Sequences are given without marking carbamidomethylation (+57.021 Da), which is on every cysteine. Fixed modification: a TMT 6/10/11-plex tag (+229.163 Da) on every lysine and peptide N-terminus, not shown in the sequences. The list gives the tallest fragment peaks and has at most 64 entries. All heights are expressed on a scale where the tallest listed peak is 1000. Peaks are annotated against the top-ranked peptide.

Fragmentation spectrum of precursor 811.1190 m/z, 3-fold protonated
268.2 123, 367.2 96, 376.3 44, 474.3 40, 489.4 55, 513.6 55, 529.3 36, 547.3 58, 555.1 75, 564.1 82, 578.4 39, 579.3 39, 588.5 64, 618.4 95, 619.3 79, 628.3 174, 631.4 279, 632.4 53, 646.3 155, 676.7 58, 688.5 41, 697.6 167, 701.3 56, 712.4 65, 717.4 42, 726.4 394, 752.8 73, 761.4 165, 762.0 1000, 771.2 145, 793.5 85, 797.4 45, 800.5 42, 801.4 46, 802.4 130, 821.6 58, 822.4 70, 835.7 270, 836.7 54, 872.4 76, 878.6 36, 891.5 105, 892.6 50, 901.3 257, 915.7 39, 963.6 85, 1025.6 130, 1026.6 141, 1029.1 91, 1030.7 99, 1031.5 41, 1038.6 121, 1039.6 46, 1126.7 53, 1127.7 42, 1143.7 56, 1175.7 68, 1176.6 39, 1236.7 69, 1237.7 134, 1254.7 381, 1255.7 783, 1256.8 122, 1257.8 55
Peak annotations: 376.3 is y1, 268.2 is y3(2+), 631.4 is y4, 891.5 is y6, 1038.6 is y7, 1175.7 is y8, 588.5 is y8(2+), 872.4 is y13(2+), 474.3 is b2, 688.5 is b4, 915.7 is b6, 1030.7 is b7, 1143.7 is b8, 697.6 is b10(2+), 771.2 is b11(2+), 835.7 is b12(2+), 901.3 is b13(2+), 1126.7 is b8-17, 762.0 is b11-18(2+), 547.3 is a3, 632.4 is y4 M+1, 892.6 is y6 M+1, 1031.5 is b7 M+1, 1039.6 is y7 M+1, 1127.7 is b8-17 M+1, 1176.6 is y8 M+1
Proposed sequence: MLTIVQDILHFEMPASK (0.99)
Molecular formula: C105[13C]8H185N23[15N]2O29S2
Theoretical neutral mass: 2430.3421 Da
Backbone bonds with an ion: 12 of 16
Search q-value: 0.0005
Source protein: Microsomal triglyceride transfer protein large subunit (Mttp, D4A1W8)
Organism: Rattus norvegicus

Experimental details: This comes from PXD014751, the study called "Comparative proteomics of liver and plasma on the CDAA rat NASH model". Material from Rattus norvegicus was analysed. Conditions of this sample: strain: Han Wistar (RjHan:WI); time: 12 weeks on diet; diet: CDAA and CSAA animals mixed in one TMT plex. Proteins were digested with trypsin. Recorded with CID fragmentation (instrument: Orbitrap Fusion Lumos). The fragment scans are low resolution (about ±0.5 m/z).